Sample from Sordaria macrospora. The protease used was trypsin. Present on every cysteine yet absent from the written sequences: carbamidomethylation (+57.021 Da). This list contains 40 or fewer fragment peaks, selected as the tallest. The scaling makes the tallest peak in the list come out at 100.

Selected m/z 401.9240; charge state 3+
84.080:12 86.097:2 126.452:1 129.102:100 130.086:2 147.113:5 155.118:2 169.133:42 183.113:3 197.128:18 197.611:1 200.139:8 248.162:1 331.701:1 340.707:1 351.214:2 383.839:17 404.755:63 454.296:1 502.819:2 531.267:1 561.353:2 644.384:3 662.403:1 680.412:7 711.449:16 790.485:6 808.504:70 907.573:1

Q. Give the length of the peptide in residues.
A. The peptide has 11 residues.

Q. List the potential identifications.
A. AKPVPPRPITK
Estimated confidence: 99%
Next best: nothing close

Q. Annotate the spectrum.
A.
* 129.10 = y1-H2O
* 808.50 = y7
* 404.76 = y7^2+
* 169.13 = internal-PV-CO
* 197.13 = internal-PV
* 711.45 = y6
* 84.08 = immonium K-NH3
* 200.14 = b2
* 790.49 = y7-H2O
* 147.11 = y1
* 644.38 = internal-PVPPRP
* 183.11 = b2-NH3
* 86.10 = immonium L/I
* 502.82 = y9^2+
* 130.09 = y1-NH3
* 351.21 = internal-PPR
* 561.35 = internal-PPRPI
* 454.30 = y8^2+
* 907.57 = y8
* 662.40 = internal-PPRPIT
* 248.16 = y2

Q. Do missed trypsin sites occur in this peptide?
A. Zero missed sites.

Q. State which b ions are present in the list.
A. b2.